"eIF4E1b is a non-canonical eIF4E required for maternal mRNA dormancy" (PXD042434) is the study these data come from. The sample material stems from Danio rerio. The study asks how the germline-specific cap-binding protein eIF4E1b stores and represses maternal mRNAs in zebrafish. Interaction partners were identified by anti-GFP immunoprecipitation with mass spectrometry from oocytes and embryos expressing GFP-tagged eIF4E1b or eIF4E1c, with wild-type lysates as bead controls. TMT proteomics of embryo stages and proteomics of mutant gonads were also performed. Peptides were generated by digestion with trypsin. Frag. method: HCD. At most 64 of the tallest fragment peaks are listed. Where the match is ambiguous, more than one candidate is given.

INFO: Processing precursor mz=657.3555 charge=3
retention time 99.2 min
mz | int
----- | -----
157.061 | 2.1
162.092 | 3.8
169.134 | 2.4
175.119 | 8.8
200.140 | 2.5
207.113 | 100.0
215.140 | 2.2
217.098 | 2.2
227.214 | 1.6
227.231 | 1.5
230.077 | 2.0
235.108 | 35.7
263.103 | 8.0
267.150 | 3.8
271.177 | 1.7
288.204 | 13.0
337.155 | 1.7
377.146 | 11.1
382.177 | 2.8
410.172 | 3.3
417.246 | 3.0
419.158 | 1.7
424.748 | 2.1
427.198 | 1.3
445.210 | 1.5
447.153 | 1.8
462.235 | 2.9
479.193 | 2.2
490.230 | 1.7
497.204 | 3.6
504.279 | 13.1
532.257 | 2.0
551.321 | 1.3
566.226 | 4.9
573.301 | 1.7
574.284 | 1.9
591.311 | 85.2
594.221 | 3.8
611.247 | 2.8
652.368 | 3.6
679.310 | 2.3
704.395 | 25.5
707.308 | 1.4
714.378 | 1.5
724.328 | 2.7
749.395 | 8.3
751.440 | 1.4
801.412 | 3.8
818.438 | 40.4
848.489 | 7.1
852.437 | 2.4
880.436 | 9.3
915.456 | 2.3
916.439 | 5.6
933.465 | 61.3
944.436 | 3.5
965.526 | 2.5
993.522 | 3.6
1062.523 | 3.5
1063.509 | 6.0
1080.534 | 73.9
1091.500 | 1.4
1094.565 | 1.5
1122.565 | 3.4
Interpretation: VN(-17.03)GRPLEMIEPVTLQYK 35%
Neutral mass: 1969.045 Da
Fragment annotation:
  424.75 y7 2+
  551.32 y4
  652.37 y5
  749.40 b7
  751.44 y6
  848.49 y7
  852.44 a8
  880.44 b8
  965.53 a9
  993.52 b9
  1094.57 a10
  1122.57 b10